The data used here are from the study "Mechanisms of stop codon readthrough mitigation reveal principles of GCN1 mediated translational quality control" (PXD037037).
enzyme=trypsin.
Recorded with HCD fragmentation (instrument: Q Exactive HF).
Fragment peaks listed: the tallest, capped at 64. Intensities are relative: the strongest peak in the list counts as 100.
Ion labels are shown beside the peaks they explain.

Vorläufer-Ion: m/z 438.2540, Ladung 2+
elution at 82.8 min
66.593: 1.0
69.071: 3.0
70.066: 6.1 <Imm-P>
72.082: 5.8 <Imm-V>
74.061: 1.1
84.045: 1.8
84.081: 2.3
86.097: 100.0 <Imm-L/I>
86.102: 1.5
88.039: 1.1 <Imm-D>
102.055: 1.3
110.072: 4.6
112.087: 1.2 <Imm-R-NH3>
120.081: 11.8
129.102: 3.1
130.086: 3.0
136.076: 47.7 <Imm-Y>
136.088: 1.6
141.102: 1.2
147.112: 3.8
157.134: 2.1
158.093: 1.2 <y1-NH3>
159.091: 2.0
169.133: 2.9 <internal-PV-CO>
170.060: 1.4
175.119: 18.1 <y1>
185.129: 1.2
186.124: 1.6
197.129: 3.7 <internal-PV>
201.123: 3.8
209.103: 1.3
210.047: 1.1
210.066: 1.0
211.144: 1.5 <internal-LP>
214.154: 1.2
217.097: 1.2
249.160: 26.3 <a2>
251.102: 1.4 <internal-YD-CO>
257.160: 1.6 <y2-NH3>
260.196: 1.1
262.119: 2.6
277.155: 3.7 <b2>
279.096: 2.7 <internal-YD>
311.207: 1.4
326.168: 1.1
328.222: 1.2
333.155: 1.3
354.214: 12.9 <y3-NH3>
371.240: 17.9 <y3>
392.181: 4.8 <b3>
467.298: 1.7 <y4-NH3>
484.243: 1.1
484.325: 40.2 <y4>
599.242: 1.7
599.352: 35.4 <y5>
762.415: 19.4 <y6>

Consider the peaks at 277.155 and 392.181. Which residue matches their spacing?
Spacing 115.026 -> aspartate (D), residue mass 115.027.

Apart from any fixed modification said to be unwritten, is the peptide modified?
None to report.

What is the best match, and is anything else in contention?
IYDLPVR
Certainty: 0.99

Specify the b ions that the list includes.
b2 and b3.

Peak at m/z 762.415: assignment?
The peak at m/z 762.415 comes from y6, that is, the last 6 residues (YDLPVR), charge 1+.

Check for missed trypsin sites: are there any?
None present.

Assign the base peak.
For m/z 86.097, the assignment is Imm-L/I: the immonium ion of leucine or isoleucine.